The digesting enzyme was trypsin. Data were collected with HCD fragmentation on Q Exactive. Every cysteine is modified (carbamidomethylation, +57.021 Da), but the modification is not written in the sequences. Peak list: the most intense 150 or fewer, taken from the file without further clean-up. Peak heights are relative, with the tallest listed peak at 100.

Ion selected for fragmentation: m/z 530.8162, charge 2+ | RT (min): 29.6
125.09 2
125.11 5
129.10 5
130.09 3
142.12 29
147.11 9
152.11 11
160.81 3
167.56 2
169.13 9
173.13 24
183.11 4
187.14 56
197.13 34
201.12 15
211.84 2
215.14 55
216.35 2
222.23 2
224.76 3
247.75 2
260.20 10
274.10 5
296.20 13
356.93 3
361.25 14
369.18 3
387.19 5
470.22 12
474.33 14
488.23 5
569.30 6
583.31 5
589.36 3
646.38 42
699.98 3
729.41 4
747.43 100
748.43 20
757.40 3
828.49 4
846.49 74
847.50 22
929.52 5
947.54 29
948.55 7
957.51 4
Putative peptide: LTVTGDLTIK, 99%
Chemical formula: C47H85N11O16
Monoisotopic mass: 1059.6176 Da
Precursor mass error: +0.3 ppm
Matched intensity: 83%
Bond coverage: 9 of 9
Identified fragments:
mz,ion
747.43,y7
846.49,y8
187.14,a2
215.14,b2
646.38,y6
197.13,b2-H2O
947.54,y9
173.13,TV-CO internal
847.50,y8 iso1
748.43,y7 iso1
201.12,TV internal
361.25,y3
474.33,y4
296.20,b3-H2O
260.20,y2
147.11,y1
948.55,y9 iso1
569.30,b6-H2O
274.10,TGD internal
387.19,TGDL internal
129.10,y1-H2O
183.11,TV-H2O internal
828.49,y8-H2O
589.36,y5
130.09,y1-NH3